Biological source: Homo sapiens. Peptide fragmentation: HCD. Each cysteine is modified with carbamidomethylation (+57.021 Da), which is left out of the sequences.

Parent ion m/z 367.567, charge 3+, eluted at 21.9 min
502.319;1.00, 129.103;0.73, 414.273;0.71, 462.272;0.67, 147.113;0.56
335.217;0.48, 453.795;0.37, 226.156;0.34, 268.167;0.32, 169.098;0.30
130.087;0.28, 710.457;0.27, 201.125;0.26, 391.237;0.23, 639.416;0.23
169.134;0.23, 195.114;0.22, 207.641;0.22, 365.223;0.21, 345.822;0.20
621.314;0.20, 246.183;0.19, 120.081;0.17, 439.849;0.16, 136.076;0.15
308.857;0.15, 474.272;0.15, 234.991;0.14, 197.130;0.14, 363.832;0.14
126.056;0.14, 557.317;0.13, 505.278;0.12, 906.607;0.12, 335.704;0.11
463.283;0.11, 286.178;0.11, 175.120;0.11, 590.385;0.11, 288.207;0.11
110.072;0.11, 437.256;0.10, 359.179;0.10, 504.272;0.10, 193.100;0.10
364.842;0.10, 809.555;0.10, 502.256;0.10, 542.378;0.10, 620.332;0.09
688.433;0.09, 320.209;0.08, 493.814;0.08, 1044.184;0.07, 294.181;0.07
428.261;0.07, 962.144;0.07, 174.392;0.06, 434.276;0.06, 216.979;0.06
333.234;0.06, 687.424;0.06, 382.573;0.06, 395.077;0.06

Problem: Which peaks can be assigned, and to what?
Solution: 147.113 = y1 +K; 246.183 = y2 +V; 414.273 = y4 +PA; 207.641 = y4^2; 542.378 = y5 +K; 639.416 = y6 +P; 320.209 = y6^2; 710.457 = y7 +A; 453.795 = y9^2 +PV; 502.319 = y10^2 +P; 335.217 = y10^3; 195.114 = b2 +PP; 391.237 = b4 +PV; 462.272 = b5 +A; 687.424 = b7 +PK; 428.261 = b9^2 +PA; 129.103 = y1-H2O; 130.087 = y1-NH3; 493.814 = y10-NH3^2; 335.704 = b7-NH3^2; 434.276 = a5; 169.098 = internal AP; 169.134 = internal PV-CO; 197.130 = internal PV; 226.156 = internal PK; 268.167 = internal PVA; 294.181 = internal PPV; 365.223 = internal PPVA

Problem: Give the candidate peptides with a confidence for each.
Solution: PPPVAPKPAVK (99%)